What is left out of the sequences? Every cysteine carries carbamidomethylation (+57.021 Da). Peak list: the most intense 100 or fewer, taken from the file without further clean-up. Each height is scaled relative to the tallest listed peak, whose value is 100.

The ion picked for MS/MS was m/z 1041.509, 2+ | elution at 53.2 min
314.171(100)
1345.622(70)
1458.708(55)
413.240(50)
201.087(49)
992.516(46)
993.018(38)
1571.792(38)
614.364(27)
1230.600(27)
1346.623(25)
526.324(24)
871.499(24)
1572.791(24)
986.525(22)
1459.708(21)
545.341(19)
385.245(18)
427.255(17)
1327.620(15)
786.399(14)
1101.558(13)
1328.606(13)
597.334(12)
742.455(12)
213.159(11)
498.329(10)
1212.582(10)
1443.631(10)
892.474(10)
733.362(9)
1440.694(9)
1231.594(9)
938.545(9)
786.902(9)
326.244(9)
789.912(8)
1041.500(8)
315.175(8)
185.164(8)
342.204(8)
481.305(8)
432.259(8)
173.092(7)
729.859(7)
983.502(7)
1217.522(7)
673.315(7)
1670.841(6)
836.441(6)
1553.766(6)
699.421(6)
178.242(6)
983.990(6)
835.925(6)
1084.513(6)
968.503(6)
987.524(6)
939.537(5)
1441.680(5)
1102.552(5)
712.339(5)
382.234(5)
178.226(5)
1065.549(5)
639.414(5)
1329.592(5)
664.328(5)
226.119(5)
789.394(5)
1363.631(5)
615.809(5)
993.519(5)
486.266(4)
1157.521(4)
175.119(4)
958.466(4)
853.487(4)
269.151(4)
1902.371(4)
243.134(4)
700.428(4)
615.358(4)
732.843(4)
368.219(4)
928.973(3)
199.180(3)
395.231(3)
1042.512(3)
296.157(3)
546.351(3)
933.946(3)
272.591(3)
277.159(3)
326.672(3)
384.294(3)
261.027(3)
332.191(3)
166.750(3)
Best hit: AELVLIDEDDEKS[Phospho]LREK - 0.99
Monoisotopic mass: 2080.9929 Da
Explained intensity: 74%
Backbone bonds with an ion: 9 of 16
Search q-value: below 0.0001
Neutral mass: 2081.003 Da
Order not shown by the fragments: A1-E2, D7-D9, D10-K12, R15-K17
Peak annotations:
mz,ion
314.171,b3
1345.622,y11-H3PO4
1458.708,y12-H3PO4
413.240,b4
201.087,b2
992.516,precursor-H3PO4²⁺
993.018,precursor-H3PO4²⁺ isotope
1571.792,y13-H3PO4
614.364,y5-H3PO4
1230.600,y10-H3PO4
1346.623,y11-H3PO4 isotope
526.324,b5
871.499,y7-H3PO4
1572.791,y13-H3PO4 isotope
986.525,y8-H3PO4
1459.708,y12-H3PO4 isotope
545.341,y4
385.245,a4
786.399,y13-H3PO4²⁺
1101.558,y9-H3PO4
742.455,y6-H3PO4
213.159,LV internal
498.329,a5
892.474,y15-H3PO4²⁺
1231.594,y10-H3PO4 isotope
786.902,y13-H3PO4²⁺ isotope
326.244,LVL internal
1041.500,precursor²⁺
315.175,b3 isotope
185.164,LV-CO internal
342.204,ELV internal
432.259,y3
173.092,a2
729.859,y12-H3PO4²⁺
673.315,y11-H3PO4²⁺
1084.513,y8
987.524,y8-H3PO4 isotope
1102.552,y9-H3PO4 isotope
712.339,y5
639.414,b6
615.809,y10-H3PO4²⁺
993.519,precursor-H3PO4²⁺ 2nd isotope
243.134,EL internal
395.231,b4-H2O
296.157,b3-H2O

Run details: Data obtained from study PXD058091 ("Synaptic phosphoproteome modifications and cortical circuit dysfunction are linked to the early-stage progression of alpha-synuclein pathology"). The material is from Mus musculus. Conditions of this sample: strain: C57; material: sensorimotor cortex homogenate; treatment: monomeric alpha-synuclein (control); time: 3 months post-injection; extract: phosphopeptide enrichment (PolyMAC). Proteins were proteolysed with trypsin. Run on Orbitrap Fusion Lumos, fragmented with HCD.